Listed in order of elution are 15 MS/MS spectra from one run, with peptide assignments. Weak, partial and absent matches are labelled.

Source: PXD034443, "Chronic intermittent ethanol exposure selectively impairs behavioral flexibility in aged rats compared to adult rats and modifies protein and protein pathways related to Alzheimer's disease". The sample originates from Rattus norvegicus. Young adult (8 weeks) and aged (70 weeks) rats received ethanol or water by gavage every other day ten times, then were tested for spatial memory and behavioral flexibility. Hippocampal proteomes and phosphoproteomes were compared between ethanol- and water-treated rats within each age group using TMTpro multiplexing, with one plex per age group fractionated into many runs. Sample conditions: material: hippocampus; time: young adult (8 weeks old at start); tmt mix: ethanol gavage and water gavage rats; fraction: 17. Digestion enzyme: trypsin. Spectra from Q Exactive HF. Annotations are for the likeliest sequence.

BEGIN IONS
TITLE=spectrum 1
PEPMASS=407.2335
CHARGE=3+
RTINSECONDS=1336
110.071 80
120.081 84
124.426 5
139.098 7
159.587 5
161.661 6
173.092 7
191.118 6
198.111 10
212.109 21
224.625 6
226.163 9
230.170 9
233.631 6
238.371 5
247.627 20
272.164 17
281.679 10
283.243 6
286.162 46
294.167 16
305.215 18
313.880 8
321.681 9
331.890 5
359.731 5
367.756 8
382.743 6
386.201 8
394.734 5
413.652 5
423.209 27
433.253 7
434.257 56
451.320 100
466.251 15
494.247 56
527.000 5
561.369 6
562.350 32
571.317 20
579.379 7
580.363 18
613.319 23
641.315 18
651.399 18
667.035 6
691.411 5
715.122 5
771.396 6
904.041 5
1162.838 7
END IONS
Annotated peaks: 451.320 is y(1), 226.163 is y(1)++, 579.379 is y(2), 294.167 is b(2), 423.209 is b(3), 212.109 is b(3)++, 494.247 is b(4), 247.627 is b(4)++, 641.315 is b(5), 561.369 is y(2)-H2O, 562.350 is y(2)-NH3, 281.679 is y(2)-NH3++, 466.251 is a(4), 613.319 is a(5), 110.071 is imm(H), 120.081 is imm(F), 305.215 is cleaved tag
Assignment: RHEAFQK(tmtpro) 0.95
Cleavages seen: 5 of 6
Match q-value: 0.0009
Observed mass: 1218.679 Da

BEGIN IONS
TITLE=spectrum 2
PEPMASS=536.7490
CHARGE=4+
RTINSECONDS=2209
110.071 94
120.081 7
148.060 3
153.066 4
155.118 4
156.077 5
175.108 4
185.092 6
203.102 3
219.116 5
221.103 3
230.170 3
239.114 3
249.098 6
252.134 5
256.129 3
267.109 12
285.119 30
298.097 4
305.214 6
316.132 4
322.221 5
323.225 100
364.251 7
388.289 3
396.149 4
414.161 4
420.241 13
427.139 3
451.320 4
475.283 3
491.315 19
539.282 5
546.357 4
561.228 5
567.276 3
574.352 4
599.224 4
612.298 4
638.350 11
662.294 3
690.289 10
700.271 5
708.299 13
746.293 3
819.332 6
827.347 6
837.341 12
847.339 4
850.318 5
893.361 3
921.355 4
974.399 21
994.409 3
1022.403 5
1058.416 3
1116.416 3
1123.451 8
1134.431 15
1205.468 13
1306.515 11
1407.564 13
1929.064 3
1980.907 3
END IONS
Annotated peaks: 148.060 is y(1), 285.119 is y(2), 414.161 is y(3), 561.228 is y(4), 708.299 is y(5), 837.341 is y(6), 974.399 is y(7), 1134.431 is y(8), 1205.468 is y(9), 1306.515 is y(10), 1407.564 is y(11), 491.315 is b(2), 638.350 is b(3), 267.109 is y(2)-H2O, 396.149 is y(3)-H2O, 690.289 is y(5)-H2O, 819.332 is y(6)-H2O, 1116.416 is y(8)-H2O, 574.352 is b(3)-CH4SO, 175.108 is internal-TT-CO, 185.092 is internal-TT-H2O, 203.102 is internal-TT, 298.097 is internal-C(cam)H, 427.139 is internal-C(cam)HE, 110.071 is imm(H), 120.081 is imm(F), 305.214 is cleaved tag
Assignment: (tmtpro)-VSM(ox)VTTAC(cam)HEFFEHE 0.99
Cleavages seen: 13 of 14
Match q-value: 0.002
Observed mass: 2142.967 Da
Specificity: one end was not made by the enzyme

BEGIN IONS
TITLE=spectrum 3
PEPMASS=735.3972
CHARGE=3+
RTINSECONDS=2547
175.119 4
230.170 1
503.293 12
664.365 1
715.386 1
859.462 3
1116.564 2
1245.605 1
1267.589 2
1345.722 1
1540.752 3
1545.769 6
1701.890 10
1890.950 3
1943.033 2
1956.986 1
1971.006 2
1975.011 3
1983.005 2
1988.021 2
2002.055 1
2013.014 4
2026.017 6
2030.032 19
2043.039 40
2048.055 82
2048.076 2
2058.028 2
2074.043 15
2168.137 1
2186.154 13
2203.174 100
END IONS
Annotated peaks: 175.119 is y(1), 503.293 is y(4), 859.462 is y(7), 1116.564 is y(9), 1267.589 is y(10), 1345.722 is b(6), 1701.890 is b(9), 1943.033 is b(11), 664.365 is b(6)-H2O++
Assignment: (tmtpro)-AK(tmtpro)EEQELQDIQSR with a sodium ion in place of a proton (+21.982 Da) (unlocalised) 0.75
Observed mass: 2203.170 Da

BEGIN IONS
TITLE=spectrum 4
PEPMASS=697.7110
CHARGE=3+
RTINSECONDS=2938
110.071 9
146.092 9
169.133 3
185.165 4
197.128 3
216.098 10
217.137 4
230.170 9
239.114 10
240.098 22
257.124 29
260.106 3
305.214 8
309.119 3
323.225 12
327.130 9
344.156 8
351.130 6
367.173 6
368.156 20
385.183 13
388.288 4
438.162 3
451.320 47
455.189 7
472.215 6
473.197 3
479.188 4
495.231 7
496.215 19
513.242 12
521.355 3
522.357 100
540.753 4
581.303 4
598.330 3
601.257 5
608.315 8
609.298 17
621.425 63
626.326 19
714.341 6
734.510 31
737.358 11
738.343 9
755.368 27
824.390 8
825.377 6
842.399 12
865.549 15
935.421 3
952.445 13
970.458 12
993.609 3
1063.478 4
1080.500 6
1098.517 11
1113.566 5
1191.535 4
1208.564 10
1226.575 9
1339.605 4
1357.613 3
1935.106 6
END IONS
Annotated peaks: 451.320 is y(1), 522.357 is y(2), 621.425 is y(3), 734.510 is y(4), 865.549 is y(5), 993.609 is y(6), 257.124 is b(2), 385.183 is b(3), 513.242 is b(4), 626.326 is b(5), 755.368 is b(6), 842.399 is b(7), 970.458 is b(8), 1098.517 is b(9), 1226.575 is b(10), 1357.613 is b(11), 239.114 is b(2)-H2O, 240.098 is b(2)-NH3, 367.173 is b(3)-H2O, 368.156 is b(3)-NH3, 495.231 is b(4)-H2O, 496.215 is b(4)-NH3, 608.315 is b(5)-H2O, 609.298 is b(5)-NH3, 737.358 is b(6)-H2O, 738.343 is b(6)-NH3, 824.390 is b(7)-H2O, 825.377 is b(7)-NH3, 952.445 is b(8)-H2O, 1080.500 is b(9)-H2O, 1208.564 is b(10)-H2O, 1339.605 is b(11)-H2O, 598.330 is a(5), 216.098 is internal-SQ, 260.106 is internal-QM, 344.156 is internal-SQQ, 472.215 is internal-SQQQ, 473.197 is internal-ESQQ, 305.214 is cleaved tag
Assignment: QQQQIESQQQMLVAK(tmtpro) 0.99
Cleavages seen: 13 of 14
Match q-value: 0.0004
Observed mass: 2090.111 Da

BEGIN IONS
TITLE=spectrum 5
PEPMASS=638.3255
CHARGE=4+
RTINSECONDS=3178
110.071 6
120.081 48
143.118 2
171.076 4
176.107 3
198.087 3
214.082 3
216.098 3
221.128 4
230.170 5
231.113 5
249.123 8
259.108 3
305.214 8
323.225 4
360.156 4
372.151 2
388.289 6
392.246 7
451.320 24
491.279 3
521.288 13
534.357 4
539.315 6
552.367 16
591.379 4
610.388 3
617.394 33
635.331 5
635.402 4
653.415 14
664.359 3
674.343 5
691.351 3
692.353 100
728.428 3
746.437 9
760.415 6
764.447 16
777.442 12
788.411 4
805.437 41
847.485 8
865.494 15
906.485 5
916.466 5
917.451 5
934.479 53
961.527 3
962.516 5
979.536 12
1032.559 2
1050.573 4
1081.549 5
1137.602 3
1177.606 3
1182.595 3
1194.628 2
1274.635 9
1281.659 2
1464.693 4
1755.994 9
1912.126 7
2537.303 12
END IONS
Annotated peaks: 451.320 is y(1), 552.367 is y(2), 653.415 is y(3), 764.447 is y(4), 865.494 is y(5), 979.536 is y(6), 1050.573 is y(7), 1137.602 is y(8), 1194.628 is y(9), 1281.659 is y(10), 392.246 is b(1), 521.288 is b(2), 635.331 is b(3), 692.353 is b(4), 805.437 is b(5), 934.479 is b(6), 1081.549 is b(7), 1182.595 is b(8), 534.357 is y(2)-H2O, 635.402 is y(3)-H2O, 746.437 is y(4)-H2O, 847.485 is y(5)-H2O, 961.527 is y(6)-H2O, 962.516 is y(6)-NH3, 1032.559 is y(7)-H2O, 1177.606 is y(9)-NH3, 674.343 is b(4)-H2O, 788.411 is b(5)-NH3, 916.466 is b(6)-H2O, 917.451 is b(6)-NH3, 664.359 is a(4), 777.442 is a(5), 906.485 is a(6), 198.087 is internal-NT-H2O, 216.098 is internal-NT, 221.128 is internal-FT-CO, 231.113 is internal-FT-H2O, 249.123 is internal-FT, 120.081 is imm(F), 305.214 is cleaved tag
Assignment: (tmtpro)-SENGLEFTSSGSANTE(-h2o)TTK(tmtpro) 0.55; alternatively (tmtpro)-SENGLEFTSSGSANTET(-h2o)TK(tmtpro) 0.30
Positional isomers that this scan does not fully resolve.
Observed mass: 2549.273 Da

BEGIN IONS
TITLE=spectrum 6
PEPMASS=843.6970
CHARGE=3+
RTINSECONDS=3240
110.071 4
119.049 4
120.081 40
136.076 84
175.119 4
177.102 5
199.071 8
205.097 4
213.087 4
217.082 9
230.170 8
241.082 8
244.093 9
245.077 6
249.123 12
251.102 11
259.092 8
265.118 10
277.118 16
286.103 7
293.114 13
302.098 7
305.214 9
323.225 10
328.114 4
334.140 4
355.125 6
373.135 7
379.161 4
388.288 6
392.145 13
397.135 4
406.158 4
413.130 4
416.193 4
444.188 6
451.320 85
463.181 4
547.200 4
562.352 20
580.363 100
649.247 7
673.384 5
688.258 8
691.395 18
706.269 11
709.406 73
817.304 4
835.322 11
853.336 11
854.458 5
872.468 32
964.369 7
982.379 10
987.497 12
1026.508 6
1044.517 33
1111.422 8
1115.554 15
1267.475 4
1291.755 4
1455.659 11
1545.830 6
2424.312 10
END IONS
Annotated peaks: 451.320 is y(1), 580.363 is y(2), 709.406 is y(3), 872.468 is y(4), 987.497 is y(5), 1044.517 is y(6), 1115.554 is y(7), 277.118 is b(2), 392.145 is b(3), 649.247 is b(6), 706.269 is b(7), 853.336 is b(8), 982.379 is b(9), 1111.422 is b(10), 562.352 is y(2)-H2O, 691.395 is y(3)-H2O, 854.458 is y(4)-H2O, 1026.508 is y(6)-H2O, 688.258 is b(7)-H2O, 835.322 is b(8)-H2O, 964.369 is b(9)-H2O, 1267.475 is b(12)-H2O, 249.123 is a(2), 177.102 is internal-GF-CO, 199.071 is internal-ES-H2O, 205.097 is internal-GF, 217.082 is internal-ES, 241.082 is internal-EE-H2O, 244.093 is internal-AGD, 245.077 is internal-ED, 259.092 is internal-EE, 265.118 is internal-YE-CO, 293.114 is internal-YE, 302.098 is internal-DEG, 334.140 is internal-GFE, 373.135 is internal-DEGA, 406.158 is internal-FEE, 463.181 is internal-GFEE, 120.081 is imm(F), 136.076 is imm(Y), 305.214 is cleaved tag
Assignment: FEDEGAGFEESSEAGDYEEK(tmtpro) 0.99
Cleavages seen: 14 of 19
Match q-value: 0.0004
Observed mass: 2528.069 Da

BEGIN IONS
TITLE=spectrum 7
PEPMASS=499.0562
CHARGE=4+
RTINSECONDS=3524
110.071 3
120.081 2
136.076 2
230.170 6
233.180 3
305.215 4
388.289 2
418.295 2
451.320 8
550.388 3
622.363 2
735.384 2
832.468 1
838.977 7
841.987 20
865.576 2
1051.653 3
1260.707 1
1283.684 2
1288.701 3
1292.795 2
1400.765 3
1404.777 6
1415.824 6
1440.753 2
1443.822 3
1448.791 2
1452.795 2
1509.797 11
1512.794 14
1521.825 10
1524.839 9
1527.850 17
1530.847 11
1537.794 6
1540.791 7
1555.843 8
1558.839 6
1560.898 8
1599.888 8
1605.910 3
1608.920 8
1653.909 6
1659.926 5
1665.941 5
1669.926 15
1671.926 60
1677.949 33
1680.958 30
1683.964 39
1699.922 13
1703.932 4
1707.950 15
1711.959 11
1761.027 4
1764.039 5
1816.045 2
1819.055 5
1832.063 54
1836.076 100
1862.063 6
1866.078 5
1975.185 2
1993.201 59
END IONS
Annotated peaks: 451.320 is y(1), 550.388 is y(2), 865.576 is b(2), 1051.653 is b(3), 1292.795 is b(5), 1443.822 is b(6), 1415.824 is a(6), 1993.201 is precursor, 305.215 is cleaved tag
Assignment: (tmtpro)-K(tmtpro)QWLQEVK(tmtpro) plus a sodium ion in place of a proton (+21.982 Da), site not determined 0.40
Observed mass: 1992.196 Da

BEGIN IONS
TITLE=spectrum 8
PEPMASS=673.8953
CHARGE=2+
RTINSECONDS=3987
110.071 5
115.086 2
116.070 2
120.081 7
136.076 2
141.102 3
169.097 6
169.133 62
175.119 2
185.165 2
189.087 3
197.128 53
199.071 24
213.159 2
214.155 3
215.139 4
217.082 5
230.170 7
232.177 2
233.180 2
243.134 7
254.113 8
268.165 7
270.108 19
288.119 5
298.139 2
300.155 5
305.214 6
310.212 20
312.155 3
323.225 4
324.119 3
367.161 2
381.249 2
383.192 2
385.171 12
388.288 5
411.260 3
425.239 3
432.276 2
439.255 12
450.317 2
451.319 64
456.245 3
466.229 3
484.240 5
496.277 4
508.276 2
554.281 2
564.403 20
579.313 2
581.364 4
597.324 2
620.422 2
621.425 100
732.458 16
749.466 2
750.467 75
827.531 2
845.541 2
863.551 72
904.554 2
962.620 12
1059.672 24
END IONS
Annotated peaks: 451.319 is y(1), 564.403 is y(2), 621.425 is y(3), 750.467 is y(4), 863.551 is y(5), 432.276 is y(5)++, 962.620 is y(6), 1059.672 is y(7), 217.082 is b(2), 288.119 is b(3), 385.171 is b(4), 484.240 is b(5), 597.324 is b(6), 732.458 is y(4)-H2O, 845.541 is y(5)-H2O, 199.071 is b(2)-H2O, 270.108 is b(3)-H2O, 367.161 is b(4)-H2O, 466.229 is b(5)-H2O, 579.313 is b(6)-H2O, 189.087 is a(2), 456.245 is a(5), 141.102 is internal-AP-CO, 169.097 is internal-AP, 169.133 is internal-PV-CO, 185.165 is internal-VL-CO, 197.128 is internal-PV, 213.159 is internal-VL, 215.139 is internal-LE-CO, 243.134 is internal-LE, 268.165 is internal-APV, 300.155 is internal-LEG, 310.212 is internal-PVL, 381.249 is internal-APVL, 439.255 is internal-PVLE, 496.277 is internal-PVLEG, 305.214 is cleaved tag
Assignment: DTAPVLEGLK(tmtpro) 0.99
Cleavages seen: 8 of 9
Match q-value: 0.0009
Observed mass: 1345.776 Da

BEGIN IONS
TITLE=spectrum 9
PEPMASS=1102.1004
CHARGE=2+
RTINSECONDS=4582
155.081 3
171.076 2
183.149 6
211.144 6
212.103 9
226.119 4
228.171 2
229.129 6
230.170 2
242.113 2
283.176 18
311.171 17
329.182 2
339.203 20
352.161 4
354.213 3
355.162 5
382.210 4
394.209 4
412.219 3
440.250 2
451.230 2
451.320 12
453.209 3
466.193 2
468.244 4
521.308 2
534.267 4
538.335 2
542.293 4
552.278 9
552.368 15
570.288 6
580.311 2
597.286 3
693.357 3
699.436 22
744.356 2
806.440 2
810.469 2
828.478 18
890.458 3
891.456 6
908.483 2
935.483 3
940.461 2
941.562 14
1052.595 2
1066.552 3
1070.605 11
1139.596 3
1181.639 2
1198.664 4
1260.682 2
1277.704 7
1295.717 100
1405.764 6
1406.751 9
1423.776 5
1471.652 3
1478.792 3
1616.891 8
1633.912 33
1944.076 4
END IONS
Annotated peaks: 451.320 is y(1), 552.368 is y(2), 699.436 is y(3), 828.478 is y(4), 941.562 is y(5), 1070.605 is y(6), 1198.664 is y(7), 1295.717 is y(8), 1423.776 is y(9), 1633.912 is y(11), 1944.076 is y(15), 570.288 is b(7), 908.483 is b(10), 810.469 is y(4)-H2O, 1052.595 is y(6)-H2O, 1181.639 is y(7)-NH3, 1277.704 is y(8)-H2O, 1405.764 is y(9)-H2O, 1406.751 is y(9)-NH3, 1616.891 is y(11)-NH3, 171.076 is b(2)-H2O, 242.113 is b(3)-H2O, 453.209 is b(6)-H2O, 552.278 is b(7)-H2O, 891.456 is b(10)-NH3, 542.293 is a(7), 155.081 is internal-PG, 183.149 is internal-PL-CO, 211.144 is internal-PL, 212.103 is internal-PGG, 226.119 is internal-QP, 311.171 is internal-PGGV, 339.203 is internal-PLQ, 355.162 is internal-PQE, 468.244 is internal-PQEL, 521.308 is internal-PGGVPL, 597.286 is internal-PQELE, 693.357 is internal-PLQPQE, 744.356 is internal-PQELEF
Assignment: TSAPGGVPLQPQELEFTK(tmtpro) 0.99
Cleavages seen: 11 of 17
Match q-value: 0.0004
Observed mass: 2202.186 Da

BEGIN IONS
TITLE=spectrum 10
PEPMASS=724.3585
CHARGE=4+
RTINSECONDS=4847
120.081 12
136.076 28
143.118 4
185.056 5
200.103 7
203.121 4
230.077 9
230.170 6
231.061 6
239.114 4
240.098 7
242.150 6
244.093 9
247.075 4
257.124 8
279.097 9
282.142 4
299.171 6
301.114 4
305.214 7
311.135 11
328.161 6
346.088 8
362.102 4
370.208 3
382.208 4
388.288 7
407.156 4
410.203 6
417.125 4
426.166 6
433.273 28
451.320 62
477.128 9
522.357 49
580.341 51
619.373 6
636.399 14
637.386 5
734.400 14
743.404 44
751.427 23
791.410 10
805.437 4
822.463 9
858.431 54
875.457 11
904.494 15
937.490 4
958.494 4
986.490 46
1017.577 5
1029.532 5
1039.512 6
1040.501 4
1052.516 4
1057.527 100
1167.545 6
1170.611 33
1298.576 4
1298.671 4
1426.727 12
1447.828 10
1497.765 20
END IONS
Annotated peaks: 451.320 is y(1), 522.357 is y(2), 636.399 is y(3), 751.427 is y(4), 822.463 is y(5), 937.490 is y(6), 1052.516 is y(7), 1167.545 is y(8), 1298.576 is y(9), 433.273 is b(1), 580.341 is b(2), 743.404 is b(3), 858.431 is b(4), 986.490 is b(5), 1057.527 is b(6), 1170.611 is b(7), 1298.671 is b(8), 1426.727 is b(9), 1497.765 is b(10), 619.373 is y(3)-NH3, 734.400 is y(4)-NH3, 805.437 is y(5)-NH3, 1039.512 is b(6)-H2O, 1040.501 is b(6)-NH3, 958.494 is a(5), 1029.532 is a(6), 200.103 is internal-QA, 230.077 is internal-N(deam)N, 231.061 is internal-DD, 242.150 is internal-LQ, 244.093 is internal-DQ, 247.075 is internal-MD, 257.124 is internal-QQ, 279.097 is internal-YD, 299.171 is internal-QAV, 301.114 is internal-AN(deam)N, 328.161 is internal-QQA, 346.088 is internal-DDD, 362.102 is internal-MDD, 370.208 is internal-LQQ, 407.156 is internal-YDQ, 417.125 is internal-DDDA, 426.166 is internal-FYD, 477.128 is internal-MDDD, 120.081 is imm(F), 136.076 is imm(Y), 305.214 is cleaved tag
Assignment: (tmtpro)-QFYDQALQQAVMDDDAN(deam)NAK(tmtpro) 0.70; alternatively (tmtpro)-QFYDQALQQAVMDDDANN(deam)AK(tmtpro) 0.30
Positional isomers that this scan does not fully resolve.
Observed mass: 2893.405 Da

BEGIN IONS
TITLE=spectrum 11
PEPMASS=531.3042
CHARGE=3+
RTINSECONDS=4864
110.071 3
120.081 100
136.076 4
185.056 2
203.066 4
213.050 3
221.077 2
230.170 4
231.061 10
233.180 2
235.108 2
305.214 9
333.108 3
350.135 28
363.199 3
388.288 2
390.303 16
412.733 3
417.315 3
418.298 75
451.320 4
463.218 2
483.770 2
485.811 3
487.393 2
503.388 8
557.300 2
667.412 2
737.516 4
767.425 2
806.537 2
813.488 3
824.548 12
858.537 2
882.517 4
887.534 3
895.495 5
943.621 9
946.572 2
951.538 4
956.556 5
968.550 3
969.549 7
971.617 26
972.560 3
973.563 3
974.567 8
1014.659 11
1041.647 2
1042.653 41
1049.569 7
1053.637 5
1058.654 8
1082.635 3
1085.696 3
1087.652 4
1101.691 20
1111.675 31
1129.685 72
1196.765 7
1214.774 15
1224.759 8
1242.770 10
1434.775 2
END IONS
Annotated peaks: 203.066 is y(2), 350.135 is y(3), 463.218 is y(4), 737.516 is b(1), 824.548 is b(2), 971.617 is b(3), 1042.653 is b(4), 1129.685 is b(5), 1242.770 is b(6), 185.056 is y(2)-H2O, 806.537 is b(2)-H2O, 1111.675 is b(5)-H2O, 1224.759 is b(6)-H2O, 943.621 is a(3), 1014.659 is a(4), 1101.691 is a(5), 1214.774 is a(6), 235.108 is internal-SF, 120.081 is imm(F), 305.214 is cleaved tag
Assignment: (tmtpro)-K(tmtpro)SFASLFS(-h2o)D 0.55; alternatively (tmtpro)-K(tmtpro)SFASLFSD(-h2o) 0.35
Positional isomers that this scan does not fully resolve.
Observed mass: 1590.891 Da

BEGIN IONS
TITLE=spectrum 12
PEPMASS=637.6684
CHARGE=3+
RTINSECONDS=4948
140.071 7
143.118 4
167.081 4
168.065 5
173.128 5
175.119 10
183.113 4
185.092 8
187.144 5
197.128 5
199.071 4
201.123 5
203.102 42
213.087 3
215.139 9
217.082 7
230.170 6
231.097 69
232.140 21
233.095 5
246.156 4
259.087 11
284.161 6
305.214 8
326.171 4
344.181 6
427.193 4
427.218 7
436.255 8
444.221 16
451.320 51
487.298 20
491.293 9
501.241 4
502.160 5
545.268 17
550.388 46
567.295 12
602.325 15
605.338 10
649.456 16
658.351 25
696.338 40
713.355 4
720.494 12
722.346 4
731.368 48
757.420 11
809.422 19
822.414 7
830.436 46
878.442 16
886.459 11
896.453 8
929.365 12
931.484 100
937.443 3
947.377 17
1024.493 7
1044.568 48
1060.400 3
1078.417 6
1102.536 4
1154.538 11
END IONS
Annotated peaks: 451.320 is y(1), 550.388 is y(2), 649.456 is y(3), 720.494 is y(4), 947.377 is b(9), 1078.417 is b(10), 502.160 is b(5)-H2O, 929.365 is b(9)-H2O, 1060.400 is b(10)-H2O, 233.095 is a(2), 305.214 is cleaved tag
Assignment: EMSGDLEQGMLAVVK(tmtpro) 0.85
Cleavages seen: 6 of 14
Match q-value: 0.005
Observed mass: 1909.983 Da

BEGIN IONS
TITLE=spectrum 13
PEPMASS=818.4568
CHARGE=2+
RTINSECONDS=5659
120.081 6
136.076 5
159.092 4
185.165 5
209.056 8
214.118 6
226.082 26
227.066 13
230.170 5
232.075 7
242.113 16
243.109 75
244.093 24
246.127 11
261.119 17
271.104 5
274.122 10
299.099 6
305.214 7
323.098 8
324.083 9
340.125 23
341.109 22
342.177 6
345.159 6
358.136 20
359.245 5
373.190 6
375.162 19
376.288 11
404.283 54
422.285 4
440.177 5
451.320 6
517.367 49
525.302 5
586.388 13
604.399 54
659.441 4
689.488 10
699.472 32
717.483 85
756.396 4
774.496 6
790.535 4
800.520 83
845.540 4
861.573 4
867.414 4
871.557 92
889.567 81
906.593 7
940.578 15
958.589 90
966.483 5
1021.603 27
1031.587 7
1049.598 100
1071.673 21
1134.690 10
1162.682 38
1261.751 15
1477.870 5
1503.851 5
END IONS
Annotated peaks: 261.119 is y(2), 375.162 is y(3), 404.283 is b(1), 517.367 is b(2), 604.399 is b(3), 717.483 is b(4), 889.567 is b(6), 1049.598 is b(7), 1162.682 is b(8), 1261.751 is b(9), 1503.851 is b(11), 243.109 is y(2)-H2O, 244.093 is y(2)-NH3, 358.136 is y(3)-NH3, 586.388 is b(3)-H2O, 699.472 is b(4)-H2O, 800.520 is b(5)-H2O, 871.557 is b(6)-H2O, 1031.587 is b(7)-H2O, 376.288 is a(1), 689.488 is a(4), 861.573 is a(6), 1021.603 is a(7), 1134.690 is a(8), 214.118 is internal-VN, 232.075 is internal-AC(cam), 246.127 is internal-C(cam)L-CO, 274.122 is internal-C(cam)L, 342.177 is internal-VNQ, 345.159 is internal-AC(cam)L, 373.190 is internal-C(cam)LV, 305.214 is cleaved tag
Assignment: (tmtpro)-VISLTAC(cam)LVNQN 0.99
Cleavages seen: 10 of 11
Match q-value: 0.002
Observed mass: 1634.899 Da
Specificity: one end was not made by the enzyme

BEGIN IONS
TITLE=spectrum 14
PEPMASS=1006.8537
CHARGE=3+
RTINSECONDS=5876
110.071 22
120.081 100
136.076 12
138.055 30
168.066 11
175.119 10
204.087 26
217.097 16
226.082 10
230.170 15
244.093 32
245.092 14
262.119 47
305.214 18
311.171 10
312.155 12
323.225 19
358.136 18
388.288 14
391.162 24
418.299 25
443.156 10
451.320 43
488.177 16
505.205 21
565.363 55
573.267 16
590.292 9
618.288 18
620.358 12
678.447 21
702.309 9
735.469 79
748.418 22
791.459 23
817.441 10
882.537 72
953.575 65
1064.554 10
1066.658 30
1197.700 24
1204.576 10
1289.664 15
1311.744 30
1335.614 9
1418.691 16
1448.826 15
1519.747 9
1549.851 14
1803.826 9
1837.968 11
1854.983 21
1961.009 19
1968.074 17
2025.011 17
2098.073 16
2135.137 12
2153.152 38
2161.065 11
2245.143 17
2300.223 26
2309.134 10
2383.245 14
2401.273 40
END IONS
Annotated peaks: 451.320 is y(1), 565.363 is y(2), 678.447 is y(3), 735.469 is y(4), 882.537 is y(5), 953.575 is y(6), 1066.658 is y(7), 1197.700 is y(8), 1311.744 is y(9), 1549.851 is y(11), 1854.983 is y(14), 1968.074 is y(15), 2153.152 is y(17), 2300.223 is y(18), 2401.273 is y(19), 262.119 is b(2), 391.162 is b(3), 505.205 is b(4), 618.288 is b(5), 1837.968 is y(14)-NH3, 2135.137 is y(17)-H2O, 2383.245 is y(19)-H2O, 245.092 is b(2)-NH3, 488.177 is b(4)-NH3, 702.309 is b(6)-NH3, 590.292 is a(5), 226.082 is internal-NE-H2O, 244.093 is internal-NE, 358.136 is internal-NEN, 110.071 is imm(H), 120.081 is imm(F), 305.214 is cleaved tag
Assignment: FNENITFGQLGTFTHNMLAFGLNK(tmtpro) 0.99
Cleavages seen: 18 of 23
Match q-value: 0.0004
Observed mass: 3017.539 Da

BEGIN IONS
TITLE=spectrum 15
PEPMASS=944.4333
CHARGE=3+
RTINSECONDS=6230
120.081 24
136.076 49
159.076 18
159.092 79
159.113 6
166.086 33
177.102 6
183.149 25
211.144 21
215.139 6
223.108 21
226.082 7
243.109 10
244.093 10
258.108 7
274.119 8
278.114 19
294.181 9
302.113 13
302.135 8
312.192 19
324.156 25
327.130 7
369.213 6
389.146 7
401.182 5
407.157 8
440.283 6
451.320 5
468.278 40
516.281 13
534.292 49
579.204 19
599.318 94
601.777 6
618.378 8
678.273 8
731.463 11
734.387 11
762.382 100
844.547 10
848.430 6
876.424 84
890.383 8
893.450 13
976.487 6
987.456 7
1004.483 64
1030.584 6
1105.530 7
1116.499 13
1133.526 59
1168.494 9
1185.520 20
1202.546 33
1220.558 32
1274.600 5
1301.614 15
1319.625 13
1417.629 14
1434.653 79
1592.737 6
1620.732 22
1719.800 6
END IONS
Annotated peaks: 166.086 is y(1), 223.108 is y(2), 324.156 is y(3), 534.292 is y(5), 468.278 is b(1), 599.318 is b(2), 762.382 is b(3), 876.424 is b(4), 1004.483 is b(5), 1133.526 is b(6), 1220.558 is b(7), 1319.625 is b(8), 1434.653 is b(9), 1620.732 is b(10), 1719.800 is b(11), 516.281 is y(5)-H2O, 987.456 is b(5)-NH3, 1116.499 is b(6)-NH3, 1202.546 is b(7)-H2O, 1301.614 is b(8)-H2O, 1417.629 is b(9)-NH3, 440.283 is a(1), 734.387 is a(3), 848.430 is a(4), 976.487 is a(5), 1105.530 is a(6), 1592.737 is a(10), 159.076 is internal-TG, 183.149 is internal-PL-CO, 211.144 is internal-PL, 215.139 is internal-LT, 226.082 is internal-NE-H2O, 243.109 is internal-NQ, 244.093 is internal-NE, 258.108 is internal-QE, 274.119 is internal-DW-CO, 278.114 is internal-YN, 294.181 is internal-PLT-H2O, 302.113 is internal-DW, 302.135 is internal-SVD, 312.192 is internal-PLT, 369.213 is internal-PLTG, 389.146 is internal-YNE-H2O, 401.182 is internal-VDW, 407.157 is internal-YNE, 120.081 is imm(F), 136.076 is imm(Y), 159.092 is imm(W)
Assignment: (tmtpro)-YMYNQESVDWVGDYNEPLTGF 0.99
Cleavages seen: 15 of 20
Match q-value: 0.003
Observed mass: 2830.278 Da
Specificity: one end was not made by the enzyme